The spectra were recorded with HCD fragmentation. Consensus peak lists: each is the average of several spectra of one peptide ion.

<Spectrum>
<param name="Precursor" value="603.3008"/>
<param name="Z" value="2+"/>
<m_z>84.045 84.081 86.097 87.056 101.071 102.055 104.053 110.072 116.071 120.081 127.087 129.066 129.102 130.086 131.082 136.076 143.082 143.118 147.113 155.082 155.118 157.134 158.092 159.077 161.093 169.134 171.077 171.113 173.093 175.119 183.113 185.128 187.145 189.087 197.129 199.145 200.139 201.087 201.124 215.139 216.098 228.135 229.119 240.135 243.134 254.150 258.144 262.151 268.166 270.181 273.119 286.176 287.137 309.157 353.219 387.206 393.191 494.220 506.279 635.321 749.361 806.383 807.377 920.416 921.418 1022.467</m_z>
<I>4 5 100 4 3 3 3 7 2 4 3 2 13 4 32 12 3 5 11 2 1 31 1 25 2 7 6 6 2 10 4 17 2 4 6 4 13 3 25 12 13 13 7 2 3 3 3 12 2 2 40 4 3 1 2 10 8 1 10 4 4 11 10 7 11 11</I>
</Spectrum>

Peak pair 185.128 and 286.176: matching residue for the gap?
Difference 101.048, in line with threonine (T) (residue mass 101.048).

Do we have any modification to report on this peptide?
No reportable modification.

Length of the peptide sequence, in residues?
Number of residues: 11.

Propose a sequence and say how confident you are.
ALTNGNELMSR
Match probability: 99%

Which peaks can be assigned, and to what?
m/z 175.119: y1
m/z 262.151: y2
m/z 393.191: y3
m/z 506.279: y4
m/z 635.321: y5
m/z 749.361: y6
m/z 806.383: y7
m/z 185.128: b2
m/z 286.176: b3
m/z 158.092: y1-NH3
m/z 309.157: y5-H2O 2+
m/z 268.166: b3-H2O
m/z 157.134: a2
m/z 273.119: internal TNG
m/z 84.045: E-H2O immonium
m/z 86.097: L/I immonium
m/z 87.056: N immonium
m/z 102.055: E immonium
m/z 104.053: M immonium
m/z 807.377: y7 isotope

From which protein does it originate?
Putative aminohydrolase SsnA (ssnA, Q46812), residues 344 to 354.

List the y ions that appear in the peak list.
y1, y2, y3, y4, y5, y6 and y7.

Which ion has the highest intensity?
That's L/I immonium at m/z 86.097, in other words the immonium ion of leucine or isoleucine.

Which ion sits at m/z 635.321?
The signal at m/z 635.321 corresponds to y5, namely the last 5 residues (ELMSR), charge 1+.